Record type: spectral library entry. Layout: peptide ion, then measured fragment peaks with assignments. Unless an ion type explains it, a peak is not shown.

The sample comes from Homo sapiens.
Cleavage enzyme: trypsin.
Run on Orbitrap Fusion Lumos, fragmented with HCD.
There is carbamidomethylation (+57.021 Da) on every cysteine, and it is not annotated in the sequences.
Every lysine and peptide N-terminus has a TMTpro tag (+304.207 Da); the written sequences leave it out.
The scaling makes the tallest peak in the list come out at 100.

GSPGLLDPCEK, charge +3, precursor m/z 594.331
Mz=155.081 RelativeIntensity=1.96 label=PG internal
Mz=167.081 RelativeIntensity=2.68 label=SP-H2O internal
Mz=185.092 RelativeIntensity=6.09 label=SP internal
Mz=213.087 RelativeIntensity=2.55 label=DP internal
Mz=229.118 RelativeIntensity=4.70 label=LD internal
Mz=230.096 RelativeIntensity=16.98 label=PC-CO internal
Mz=258.091 RelativeIntensity=20.64 label=PC internal
Mz=262.086 RelativeIntensity=3.40 label=CE-CO internal
Mz=268.166 RelativeIntensity=2.69 label=PGL internal
Mz=290.080 RelativeIntensity=3.71 label=CE internal
Mz=305.214 RelativeIntensity=9.75 label=tag ion
Mz=342.202 RelativeIntensity=2.20 label=LLD internal
Mz=361.695 RelativeIntensity=6.72 label=y3-H2O++
Mz=362.236 RelativeIntensity=7.73 label=b1+
Mz=370.700 RelativeIntensity=21.25 label=y3++
Mz=373.118 RelativeIntensity=5.20 label=DPC internal
Mz=387.133 RelativeIntensity=6.73 label=PCE internal
Mz=410.221 RelativeIntensity=5.72 label=y4-H2O++
Mz=419.227 RelativeIntensity=81.20 label=y4++
Mz=421.273 RelativeIntensity=7.72 label=a2+
Mz=431.258 RelativeIntensity=5.32 label=b2-H2O+
Mz=449.268 RelativeIntensity=43.53 label=b2+
Mz=451.320 RelativeIntensity=79.98 label=y1+
Mz=476.740 RelativeIntensity=3.75 label=y5++
Mz=496.276 RelativeIntensity=9.08 label=PGLLD internal
Mz=562.352 RelativeIntensity=9.19 label=y2-H2O+
Mz=575.348 RelativeIntensity=2.37 label=a4+
Mz=580.363 RelativeIntensity=61.08 label=y2+
Mz=585.332 RelativeIntensity=2.24 label=b4-H2O+
Mz=603.342 RelativeIntensity=100.00 label=b4+
Mz=688.431 RelativeIntensity=23.28 label=a5+
Mz=716.426 RelativeIntensity=82.62 label=b5+
Mz=722.383 RelativeIntensity=2.01 label=y3-H2O+
Mz=723.369 RelativeIntensity=1.56 label=y3-NH3+
Mz=740.393 RelativeIntensity=56.05 label=y3+
Mz=801.516 RelativeIntensity=3.28 label=a6+
Mz=819.436 RelativeIntensity=2.52 label=y4-H2O+
Mz=829.511 RelativeIntensity=18.51 label=b6+
Mz=837.446 RelativeIntensity=70.75 label=y4+
Mz=934.464 RelativeIntensity=1.64 label=y5-H2O+
Mz=944.537 RelativeIntensity=60.40 label=b7+
Mz=952.473 RelativeIntensity=9.26 label=y5+
Confidence in the match: high, 99%